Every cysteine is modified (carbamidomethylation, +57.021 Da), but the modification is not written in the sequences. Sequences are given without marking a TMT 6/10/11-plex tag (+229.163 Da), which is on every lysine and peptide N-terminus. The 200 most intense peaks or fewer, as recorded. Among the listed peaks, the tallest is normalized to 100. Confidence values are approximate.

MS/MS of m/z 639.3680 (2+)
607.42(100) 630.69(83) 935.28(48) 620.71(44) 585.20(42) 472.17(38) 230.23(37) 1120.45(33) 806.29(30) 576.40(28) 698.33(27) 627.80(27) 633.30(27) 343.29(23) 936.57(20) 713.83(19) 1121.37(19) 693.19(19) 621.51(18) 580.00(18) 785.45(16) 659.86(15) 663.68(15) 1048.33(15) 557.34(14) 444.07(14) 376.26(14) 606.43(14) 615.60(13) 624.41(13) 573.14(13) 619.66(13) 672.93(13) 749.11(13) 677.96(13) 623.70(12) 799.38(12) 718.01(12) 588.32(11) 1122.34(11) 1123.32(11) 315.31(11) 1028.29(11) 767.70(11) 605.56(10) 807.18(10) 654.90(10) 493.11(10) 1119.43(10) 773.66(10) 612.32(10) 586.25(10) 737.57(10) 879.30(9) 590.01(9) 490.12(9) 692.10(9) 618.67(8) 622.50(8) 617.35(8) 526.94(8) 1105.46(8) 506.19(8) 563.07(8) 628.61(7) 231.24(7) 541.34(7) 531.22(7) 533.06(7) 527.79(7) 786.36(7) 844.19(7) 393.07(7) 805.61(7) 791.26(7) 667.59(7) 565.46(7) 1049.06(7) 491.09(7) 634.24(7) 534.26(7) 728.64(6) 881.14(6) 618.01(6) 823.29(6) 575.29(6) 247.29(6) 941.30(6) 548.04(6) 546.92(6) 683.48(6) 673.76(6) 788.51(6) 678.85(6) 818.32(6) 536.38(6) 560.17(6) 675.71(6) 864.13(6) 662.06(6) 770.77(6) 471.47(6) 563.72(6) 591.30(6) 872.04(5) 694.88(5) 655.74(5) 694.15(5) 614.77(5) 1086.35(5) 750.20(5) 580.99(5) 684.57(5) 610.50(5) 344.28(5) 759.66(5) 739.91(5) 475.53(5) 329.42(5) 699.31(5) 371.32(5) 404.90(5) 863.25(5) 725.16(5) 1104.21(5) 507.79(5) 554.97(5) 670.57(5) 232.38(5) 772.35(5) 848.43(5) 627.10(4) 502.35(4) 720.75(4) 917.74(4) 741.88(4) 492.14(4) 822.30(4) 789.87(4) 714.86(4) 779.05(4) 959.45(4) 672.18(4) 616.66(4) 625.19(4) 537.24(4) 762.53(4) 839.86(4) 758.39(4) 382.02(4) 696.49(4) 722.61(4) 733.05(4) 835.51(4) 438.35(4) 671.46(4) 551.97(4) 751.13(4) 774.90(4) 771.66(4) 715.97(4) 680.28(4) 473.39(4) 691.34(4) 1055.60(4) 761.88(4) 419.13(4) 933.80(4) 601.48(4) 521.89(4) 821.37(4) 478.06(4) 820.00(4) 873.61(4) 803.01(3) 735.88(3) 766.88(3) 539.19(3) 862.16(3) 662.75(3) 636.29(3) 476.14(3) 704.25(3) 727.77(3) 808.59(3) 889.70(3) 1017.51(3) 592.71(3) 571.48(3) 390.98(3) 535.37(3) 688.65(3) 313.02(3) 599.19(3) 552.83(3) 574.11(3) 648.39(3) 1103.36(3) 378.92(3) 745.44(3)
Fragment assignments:
  493.11 y5
  580.00 y6
  693.19 y7
  806.29 y8
  935.28 y9
  472.17 b2
  585.20 b3
  698.33 b4
  785.45 b5
  959.45 b7
  680.28 b4-H2O
  444.07 a2
  557.34 a3
  630.69 precursor-H2O++
  580.99 y6 M+1
  586.25 b3 M+1
  694.15 y7 M+1
  699.31 b4 M+1
  786.36 b5 M+1
  807.18 y8 M+1
First choice: LEIISSSSGR, 0.98
Mods: only the fixed ones
Bond coverage: 6 of 9
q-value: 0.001
Protein match: Dual serine/threonine and tyrosine protein kinase (Dstyk, Q6XUX1)
Species: Mus musculus
Order not shown by the fragments: S8-R10

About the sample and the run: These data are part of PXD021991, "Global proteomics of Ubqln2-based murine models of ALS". Species in the dataset: Homo sapiens and Mus musculus. The sample: material: hippocampus; tmt channels: Ubqln2 knockout and wild type littermates mixed; method: TMT10-plex SPS-MS3, Orbitrap Fusion; fraction: 12. Enzymatic digestion was performed using trypsin. The experiment used CID for fragmentation. Fragments were measured at unit resolution, so match them within 0.5 m/z.